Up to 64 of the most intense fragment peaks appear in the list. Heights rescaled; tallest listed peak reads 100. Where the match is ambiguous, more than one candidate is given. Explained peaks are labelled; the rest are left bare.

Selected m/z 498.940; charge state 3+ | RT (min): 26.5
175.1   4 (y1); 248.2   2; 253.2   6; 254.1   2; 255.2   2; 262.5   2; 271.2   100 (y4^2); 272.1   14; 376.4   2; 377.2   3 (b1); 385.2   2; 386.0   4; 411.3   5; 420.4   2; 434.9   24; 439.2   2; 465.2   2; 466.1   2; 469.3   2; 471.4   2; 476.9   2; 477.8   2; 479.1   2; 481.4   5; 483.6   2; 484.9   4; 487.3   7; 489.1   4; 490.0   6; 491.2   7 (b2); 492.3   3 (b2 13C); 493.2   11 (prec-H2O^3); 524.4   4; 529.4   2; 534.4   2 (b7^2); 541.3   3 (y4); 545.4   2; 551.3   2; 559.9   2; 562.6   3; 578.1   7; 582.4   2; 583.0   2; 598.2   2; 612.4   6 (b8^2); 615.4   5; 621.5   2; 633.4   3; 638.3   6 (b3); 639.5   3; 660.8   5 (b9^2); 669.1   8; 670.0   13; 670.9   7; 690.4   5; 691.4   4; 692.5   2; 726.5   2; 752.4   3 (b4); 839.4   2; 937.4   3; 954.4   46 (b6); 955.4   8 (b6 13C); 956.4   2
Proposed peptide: [+229.1629]-FNFNSDLRPR
How sure: confident
Molecular formula: C64[13C]4H104N19[15N]O18; Theoretical neutral mass: 1493.7942 Da; Matched intensity: 51%; Cleavages seen: 8 of 9; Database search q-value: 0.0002; Protein: Transcobalamin-2 (Tcn2, O88968); Protein positions: 212-221; Taxon: Mus musculus; Observed mass: 1493.798 Da

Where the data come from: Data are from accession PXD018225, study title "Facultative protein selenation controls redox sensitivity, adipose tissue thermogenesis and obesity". Organism: Mus musculus. Proteolysis: trypsin. Fragmentation was carried out by CID, with LTQ Orbitrap Velos as the instrument. Fragment m/z values are accurate only to about 0.5.